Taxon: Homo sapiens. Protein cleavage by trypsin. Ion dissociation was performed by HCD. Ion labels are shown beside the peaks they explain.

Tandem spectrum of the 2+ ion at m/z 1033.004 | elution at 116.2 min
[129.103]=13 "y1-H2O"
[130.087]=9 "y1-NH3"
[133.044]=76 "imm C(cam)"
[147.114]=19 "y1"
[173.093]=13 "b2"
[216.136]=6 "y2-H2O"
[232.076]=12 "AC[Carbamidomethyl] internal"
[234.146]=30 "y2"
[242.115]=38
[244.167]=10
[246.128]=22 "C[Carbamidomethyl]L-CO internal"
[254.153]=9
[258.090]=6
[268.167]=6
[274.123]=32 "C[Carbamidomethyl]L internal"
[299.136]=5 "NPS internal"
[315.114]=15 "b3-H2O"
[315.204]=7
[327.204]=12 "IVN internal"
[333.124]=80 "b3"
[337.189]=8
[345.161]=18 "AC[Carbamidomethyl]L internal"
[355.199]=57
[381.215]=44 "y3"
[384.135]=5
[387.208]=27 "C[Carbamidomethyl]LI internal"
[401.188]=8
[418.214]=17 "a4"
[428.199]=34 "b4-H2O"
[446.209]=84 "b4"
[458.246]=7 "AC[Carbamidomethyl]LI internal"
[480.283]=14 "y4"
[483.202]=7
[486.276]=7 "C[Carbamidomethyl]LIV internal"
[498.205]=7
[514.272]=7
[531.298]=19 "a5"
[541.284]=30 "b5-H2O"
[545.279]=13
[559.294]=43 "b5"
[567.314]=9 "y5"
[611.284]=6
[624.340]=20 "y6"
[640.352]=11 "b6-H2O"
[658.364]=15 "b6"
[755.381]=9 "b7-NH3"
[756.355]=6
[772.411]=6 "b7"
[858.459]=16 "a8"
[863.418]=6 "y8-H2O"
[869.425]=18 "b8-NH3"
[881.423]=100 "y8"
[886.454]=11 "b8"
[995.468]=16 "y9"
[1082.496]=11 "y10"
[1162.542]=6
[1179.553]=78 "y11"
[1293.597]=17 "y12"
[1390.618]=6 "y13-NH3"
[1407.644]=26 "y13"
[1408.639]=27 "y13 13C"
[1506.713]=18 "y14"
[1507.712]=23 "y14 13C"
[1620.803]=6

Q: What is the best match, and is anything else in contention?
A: TAC[Carbamidomethyl]LIVNNPSNPC[Carbamidomethyl]GSVFSK
Confidence: 0.99
Alternative assignments: none

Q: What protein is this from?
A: Tyrosine aminotransferase (TAT, P17735), residues 209 to 227.

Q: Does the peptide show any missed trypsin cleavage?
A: Count: 0.

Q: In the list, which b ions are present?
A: b2, b3, b4, b5, b6, b7 and b8.

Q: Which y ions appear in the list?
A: y1, y2, y3, y4, y5, y6, y8, y9, y10, y11, y12, y13 and y14.